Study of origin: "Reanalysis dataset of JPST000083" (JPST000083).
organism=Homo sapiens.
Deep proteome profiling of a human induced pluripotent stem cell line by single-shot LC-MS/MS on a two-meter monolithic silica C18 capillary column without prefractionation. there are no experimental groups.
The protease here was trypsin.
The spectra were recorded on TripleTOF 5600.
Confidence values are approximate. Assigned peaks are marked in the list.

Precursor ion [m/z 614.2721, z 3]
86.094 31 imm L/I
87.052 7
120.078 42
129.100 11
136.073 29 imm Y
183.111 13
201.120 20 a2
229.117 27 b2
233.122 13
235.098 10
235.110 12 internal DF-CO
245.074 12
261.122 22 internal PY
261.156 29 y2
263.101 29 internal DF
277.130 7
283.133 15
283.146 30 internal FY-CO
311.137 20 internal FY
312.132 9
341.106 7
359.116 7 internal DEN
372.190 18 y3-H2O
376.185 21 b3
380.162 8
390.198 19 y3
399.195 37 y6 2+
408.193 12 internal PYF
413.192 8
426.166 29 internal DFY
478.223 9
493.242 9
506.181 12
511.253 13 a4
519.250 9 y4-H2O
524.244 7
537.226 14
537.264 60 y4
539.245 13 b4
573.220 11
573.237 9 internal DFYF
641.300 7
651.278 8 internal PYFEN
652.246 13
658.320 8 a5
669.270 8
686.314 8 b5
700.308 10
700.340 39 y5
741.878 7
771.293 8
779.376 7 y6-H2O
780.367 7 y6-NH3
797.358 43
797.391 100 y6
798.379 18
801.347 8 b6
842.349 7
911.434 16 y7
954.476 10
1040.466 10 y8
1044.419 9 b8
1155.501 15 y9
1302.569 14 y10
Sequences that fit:
1) IDFYFDENPYFENK, very high, 99%
Formula: C88H113N17O27
Calculated monoisotopic mass: 1839.7992 Da
Precursor error: -2.6 ppm
Matched intensity: 68%
Bonds covered: 11 of 13
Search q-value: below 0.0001
Measured neutral mass: 1839.794 Da
Order not fixed by the main ion series: I1-D2, N13-K14